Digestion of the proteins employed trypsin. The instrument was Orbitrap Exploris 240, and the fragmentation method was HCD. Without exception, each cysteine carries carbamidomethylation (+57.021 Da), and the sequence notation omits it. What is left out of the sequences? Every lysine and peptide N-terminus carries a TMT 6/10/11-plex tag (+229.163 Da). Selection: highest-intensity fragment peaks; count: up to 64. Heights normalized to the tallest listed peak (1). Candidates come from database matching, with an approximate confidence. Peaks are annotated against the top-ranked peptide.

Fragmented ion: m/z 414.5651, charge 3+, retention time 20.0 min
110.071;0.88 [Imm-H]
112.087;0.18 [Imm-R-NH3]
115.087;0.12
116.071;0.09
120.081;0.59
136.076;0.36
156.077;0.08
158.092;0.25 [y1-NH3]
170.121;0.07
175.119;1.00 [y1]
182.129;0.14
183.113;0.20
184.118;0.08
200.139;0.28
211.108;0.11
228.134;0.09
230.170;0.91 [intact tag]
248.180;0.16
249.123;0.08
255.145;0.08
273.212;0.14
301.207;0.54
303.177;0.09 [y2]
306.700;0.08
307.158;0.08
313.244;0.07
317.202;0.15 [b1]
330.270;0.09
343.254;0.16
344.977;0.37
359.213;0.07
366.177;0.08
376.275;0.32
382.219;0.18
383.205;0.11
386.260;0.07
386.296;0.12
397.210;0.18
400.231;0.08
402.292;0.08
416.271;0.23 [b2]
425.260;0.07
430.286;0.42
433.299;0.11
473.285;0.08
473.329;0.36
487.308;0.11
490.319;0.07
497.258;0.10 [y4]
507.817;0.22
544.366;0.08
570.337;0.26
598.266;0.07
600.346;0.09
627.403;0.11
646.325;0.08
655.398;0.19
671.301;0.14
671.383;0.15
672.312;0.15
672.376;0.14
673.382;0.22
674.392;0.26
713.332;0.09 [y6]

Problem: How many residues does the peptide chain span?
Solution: The peptide is 9 residues long.

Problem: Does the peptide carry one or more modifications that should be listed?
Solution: No reportable modification.

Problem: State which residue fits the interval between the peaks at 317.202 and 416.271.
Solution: A residue mass of 99.068, that of valine (V), matches the observed gap of 99.069.

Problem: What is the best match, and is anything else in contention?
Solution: SVLSEGHQR (0.99)

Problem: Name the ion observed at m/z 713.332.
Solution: m/z 713.332 is y6: the last 6 residues (SEGHQR), charge 1+.

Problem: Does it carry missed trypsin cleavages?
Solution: None present.